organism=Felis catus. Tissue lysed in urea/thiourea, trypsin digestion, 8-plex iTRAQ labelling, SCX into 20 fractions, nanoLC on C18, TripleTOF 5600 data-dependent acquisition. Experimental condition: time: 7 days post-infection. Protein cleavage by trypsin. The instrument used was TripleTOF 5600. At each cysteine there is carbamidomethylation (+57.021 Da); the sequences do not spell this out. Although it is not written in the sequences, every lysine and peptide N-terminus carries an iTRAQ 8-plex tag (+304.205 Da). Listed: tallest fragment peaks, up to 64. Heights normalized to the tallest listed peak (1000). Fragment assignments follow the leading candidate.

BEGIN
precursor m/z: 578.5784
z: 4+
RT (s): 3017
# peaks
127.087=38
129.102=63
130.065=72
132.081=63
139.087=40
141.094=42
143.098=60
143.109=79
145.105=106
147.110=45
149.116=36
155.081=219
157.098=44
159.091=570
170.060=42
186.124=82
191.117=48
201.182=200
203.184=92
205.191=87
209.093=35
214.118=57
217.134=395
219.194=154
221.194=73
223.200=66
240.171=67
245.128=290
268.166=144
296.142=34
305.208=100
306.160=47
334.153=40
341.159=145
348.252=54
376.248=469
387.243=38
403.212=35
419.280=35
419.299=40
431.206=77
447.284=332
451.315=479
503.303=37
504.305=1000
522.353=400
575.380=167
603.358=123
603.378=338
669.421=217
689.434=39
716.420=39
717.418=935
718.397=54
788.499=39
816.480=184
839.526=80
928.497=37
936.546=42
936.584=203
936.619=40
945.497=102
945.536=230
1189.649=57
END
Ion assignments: 451.315 = y1; 522.353 = y2; 669.421 = y3; 839.526 = y5; 936.584 = y6; 376.248 = b1; 447.284 = b2; 504.305 = b3; 603.378 = b4; 717.418 = b5; 816.480 = b6; 945.536 = b7; 1189.649 = b9; 928.497 = b7-NH3; 348.252 = a1; 575.380 = a4; 127.087 = int. PG-CO; 129.102 = int. GV-CO; 155.081 = int. PG; 157.098 = int. GV; 186.124 = int. VN-CO; 214.118 = int. VN; 217.134 = int. PF-CO; 245.128 = int. PF; 268.166 = int. PGL; 306.160 = int. FW-CO; 334.153 = int. FW; 341.159 = int. WPG; 431.206 = int. PFW; 159.091 = imm(W)
Putative peptide: AAGVNVEPFWPGLFAK (high, 99%)
Modifications: only the fixed ones
Formula: C97[13C]14H167N25[15N]2O26
Precursor mass error: -6.1 ppm
Matched intensity: 77%
Backbone bonds with an ion: 13 of 15
Precursor neutral mass: 2310.284 Da